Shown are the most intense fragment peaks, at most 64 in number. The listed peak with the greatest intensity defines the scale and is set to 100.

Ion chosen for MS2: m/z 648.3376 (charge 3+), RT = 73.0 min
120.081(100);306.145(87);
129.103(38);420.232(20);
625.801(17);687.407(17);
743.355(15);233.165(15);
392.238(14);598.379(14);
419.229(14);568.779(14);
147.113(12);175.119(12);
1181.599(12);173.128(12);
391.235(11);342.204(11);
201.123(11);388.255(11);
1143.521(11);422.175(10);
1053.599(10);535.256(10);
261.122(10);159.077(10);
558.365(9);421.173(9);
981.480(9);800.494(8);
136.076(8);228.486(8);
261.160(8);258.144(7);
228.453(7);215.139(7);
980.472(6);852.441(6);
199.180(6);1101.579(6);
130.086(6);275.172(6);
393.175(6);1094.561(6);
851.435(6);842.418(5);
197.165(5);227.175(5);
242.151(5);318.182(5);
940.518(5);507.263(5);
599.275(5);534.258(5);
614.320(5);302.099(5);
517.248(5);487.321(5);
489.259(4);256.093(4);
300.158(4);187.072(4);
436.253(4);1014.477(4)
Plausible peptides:
#1 KEDLQEVDGEIEAVLQK | confident, 99%
Mods: none | Formula: C83H139N21O32 | Intensity explained: 24% | Bonds covered: 12 of 16 | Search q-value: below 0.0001 | Source protein: Nuclear valosin-containing protein-like (NVL, O15381) | Location: 232-248 | Residues whose order the peaks leave open: K1-E2, D3-Q5, D8-G9
Peaks accounted for:
120.081(100) = none;306.145(87) = none;
129.103(38) = y1-H2O;420.232(20) = none;
625.801(17) = none;687.407(17) = y6;
743.355(15) = b6;233.165(15) = none;
392.238(14) = y7-NH3²⁺;598.379(14) = none;
419.229(14) = none;568.779(14) = none;
147.113(12) = y1;175.119(12) = none;
1181.599(12) = none;173.128(12) = none;
391.235(11) = none;342.204(11) = none;
201.123(11) = none;388.255(11) = y3;
1143.521(11) = b10;422.175(10) = none;
1053.599(10) = none;535.256(10) = none;
261.122(10) = none;159.077(10) = none;
558.365(9) = y5;421.173(9) = none;
981.480(9) = none;800.494(8) = y7;
136.076(8) = none;228.486(8) = none;
261.160(8) = none;258.144(7) = b2;
228.453(7) = none;215.139(7) = none;
980.472(6) = none;852.441(6) = none;
199.180(6) = none;1101.579(6) = y10;
130.086(6) = y1-NH3;275.172(6) = y2;
393.175(6) = none;1094.561(6) = none;
851.435(6) = none;842.418(5) = b7;
197.165(5) = none;227.175(5) = none;
242.151(5) = none;318.182(5) = none;
940.518(5) = none;507.263(5) = none;
599.275(5) = none;534.258(5) = none;
614.320(5) = b5;302.099(5) = none;
517.248(5) = none;487.321(5) = y4;
489.259(4) = none;256.093(4) = none;
300.158(4) = none;187.072(4) = none;
436.253(4) = none;1014.477(4) = b9

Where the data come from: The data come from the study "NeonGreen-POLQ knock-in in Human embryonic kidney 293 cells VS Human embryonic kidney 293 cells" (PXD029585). In terms of species, the sample is from Homo sapiens. Sample conditions: strain: HEK-293T; material: nuclear extract; extract: mNeonGreen-Trap immunoprecipitation. Proteolysis was carried out with trypsin. For these measurements the instrument was Orbitrap Exploris 480 and fragmentation was done by HCD.